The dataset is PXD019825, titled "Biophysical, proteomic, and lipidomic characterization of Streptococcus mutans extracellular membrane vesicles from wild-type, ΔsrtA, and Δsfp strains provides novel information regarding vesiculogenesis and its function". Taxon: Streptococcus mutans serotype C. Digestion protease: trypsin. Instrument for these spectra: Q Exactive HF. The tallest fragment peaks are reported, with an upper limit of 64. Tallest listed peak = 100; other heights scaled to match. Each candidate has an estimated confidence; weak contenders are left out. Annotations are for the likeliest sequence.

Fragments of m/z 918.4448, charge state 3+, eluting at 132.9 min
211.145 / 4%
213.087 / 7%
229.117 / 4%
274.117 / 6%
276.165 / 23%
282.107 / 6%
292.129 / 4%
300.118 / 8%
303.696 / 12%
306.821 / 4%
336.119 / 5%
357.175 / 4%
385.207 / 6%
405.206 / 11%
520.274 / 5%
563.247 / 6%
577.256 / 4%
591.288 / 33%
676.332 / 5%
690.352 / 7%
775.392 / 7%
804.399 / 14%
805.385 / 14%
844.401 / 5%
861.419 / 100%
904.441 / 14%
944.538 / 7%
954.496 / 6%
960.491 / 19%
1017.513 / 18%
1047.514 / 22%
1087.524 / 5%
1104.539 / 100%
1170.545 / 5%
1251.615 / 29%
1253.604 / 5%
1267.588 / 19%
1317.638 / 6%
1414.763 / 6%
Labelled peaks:
  861.419 y7
  1104.539 y10
  591.288 y4
  1251.615 y11
  276.165 y2
  1047.514 y9
  960.491 y8
  1017.513 b9
  804.399 y6
  904.441 b8
  405.206 y3
  300.118 internal PDS
  213.087 internal PD
  690.352 y5
  775.392 b7
  385.207 b4
  274.117 internal SW
  282.107 internal PDS-H2O
  1087.524 y10-NH3
  676.332 b6
  844.401 y7-NH3
  336.119 internal DGY
  292.129 internal YQ
  211.145 internal LP
  229.117 internal VE
  357.175 internal QVE
Top candidate: IVDGYQVELPDSWFGSVGNVWETR
Confidence: 99%
PTMs: none
Molecular formula: C126H181N31O39
Monoisotopic mass: 2752.3133 Da
Bond coverage: 15 of 23
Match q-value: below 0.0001
Protein match: Alpha-1,4 glucan phosphorylase (IGS65_001035, A0AAX1K3M9)
Position in protein: 151-174
Taxon: Streptococcus mutans